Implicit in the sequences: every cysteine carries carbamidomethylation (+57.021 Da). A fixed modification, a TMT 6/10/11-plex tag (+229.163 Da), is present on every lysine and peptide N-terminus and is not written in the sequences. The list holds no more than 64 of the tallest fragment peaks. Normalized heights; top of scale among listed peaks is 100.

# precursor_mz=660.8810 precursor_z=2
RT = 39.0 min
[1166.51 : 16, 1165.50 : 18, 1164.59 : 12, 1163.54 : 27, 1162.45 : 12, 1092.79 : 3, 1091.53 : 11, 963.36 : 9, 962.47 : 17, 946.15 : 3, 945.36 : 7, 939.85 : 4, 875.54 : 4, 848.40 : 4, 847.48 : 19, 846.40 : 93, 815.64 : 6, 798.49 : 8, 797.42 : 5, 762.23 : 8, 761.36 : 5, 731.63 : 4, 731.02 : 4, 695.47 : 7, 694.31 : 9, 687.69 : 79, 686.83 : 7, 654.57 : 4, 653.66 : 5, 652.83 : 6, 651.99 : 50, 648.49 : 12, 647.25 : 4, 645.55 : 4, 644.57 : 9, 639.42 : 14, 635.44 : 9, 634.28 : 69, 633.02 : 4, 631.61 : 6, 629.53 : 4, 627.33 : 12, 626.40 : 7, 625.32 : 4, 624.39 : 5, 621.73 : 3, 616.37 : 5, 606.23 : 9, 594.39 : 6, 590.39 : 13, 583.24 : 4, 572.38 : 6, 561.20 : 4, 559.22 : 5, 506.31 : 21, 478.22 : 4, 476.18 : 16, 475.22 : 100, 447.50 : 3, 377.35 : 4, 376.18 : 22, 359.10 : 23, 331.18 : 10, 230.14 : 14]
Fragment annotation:
331.18,a1
359.10,b1
376.18,y1
377.35,y1+i
475.22,y2
476.18,y2+i
478.22,a2
506.31,b2
572.38,y3-H2O
590.39,y3
606.23,a3
616.37,b3-H2O
634.28,b3
635.44,b3+i
651.99,p-H2O²⁺
687.69,y4
797.42,y5-H2O
798.49,y5-NH3
846.40,b5
847.48,b5+i
945.36,b6
962.47,y6
963.36,y6+i
Assignment: EFQPDVK [99%]
Modifications: only the fixed ones; Formula: C55[13C]8H99N11[15N]2O17; Theoretical neutral mass: 1319.7491 Da; Matched intensity: 66%; Bonds covered: 6 of 6; From protein: E3 ubiquitin-protein ligase TTC3 (Ttc3, O88196); Protein positions: 1212-1218; Organism: Mus musculus

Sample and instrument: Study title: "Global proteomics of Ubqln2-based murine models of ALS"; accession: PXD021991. The study covers Homo sapiens and Mus musculus. The sample: material: hippocampus; tmt channels: Ubqln2 knockout and wild type littermates mixed; method: TMT10-plex SPS-MS3, Orbitrap Fusion; fraction: 1. Proteolysis was carried out with trypsin. The fragments were produced by CID. Low-resolution MS/MS; allow 0.5 m/z on fragment masses.